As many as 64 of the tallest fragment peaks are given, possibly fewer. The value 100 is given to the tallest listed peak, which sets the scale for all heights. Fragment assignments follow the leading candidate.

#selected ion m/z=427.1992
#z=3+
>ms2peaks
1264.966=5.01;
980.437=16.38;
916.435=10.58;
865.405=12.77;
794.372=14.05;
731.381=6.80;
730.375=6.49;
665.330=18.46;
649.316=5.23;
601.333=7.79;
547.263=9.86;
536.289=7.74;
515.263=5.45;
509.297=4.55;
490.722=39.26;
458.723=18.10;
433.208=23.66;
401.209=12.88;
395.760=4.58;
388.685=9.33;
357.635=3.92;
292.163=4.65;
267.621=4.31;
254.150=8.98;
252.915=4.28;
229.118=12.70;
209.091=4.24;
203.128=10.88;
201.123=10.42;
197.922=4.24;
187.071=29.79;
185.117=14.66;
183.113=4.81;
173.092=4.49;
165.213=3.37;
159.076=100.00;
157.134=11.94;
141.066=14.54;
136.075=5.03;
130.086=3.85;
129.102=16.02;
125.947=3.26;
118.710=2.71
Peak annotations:
m/z 536.29: y4
m/z 665.33: y5 +E
m/z 794.37: y6 +E
m/z 865.41: y7 +A
m/z 433.21: y7²⁺
m/z 980.44: y8 +D
m/z 490.72: y8²⁺
m/z 547.26: y9²⁺ +I
m/z 187.07: b2 +DA
m/z 129.10: y1-H2O
m/z 130.09: y1-NH3
m/z 601.33: y5-CH4SO
m/z 730.38: y6-CH4SO
m/z 388.69: y6-H2O²⁺
m/z 401.21: y7-CH4SO²⁺
m/z 916.44: y8-CH4SO
m/z 458.72: y8-CH4SO²⁺
m/z 515.26: y9-CH4SO²⁺
m/z 159.08: a2
m/z 201.12: ID-CO internal
m/z 229.12: ID internal
Match: DAIDAEEM(+15.99)NKK
Match probability: 99%
Close rivals: none found
Modified residues: oxidation on M8; Intensity explained: 74%; Observed mass: 1278.576 Da

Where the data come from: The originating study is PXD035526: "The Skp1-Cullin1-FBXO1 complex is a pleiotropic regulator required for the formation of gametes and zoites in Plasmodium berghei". Taxonomy: Plasmodium berghei anka.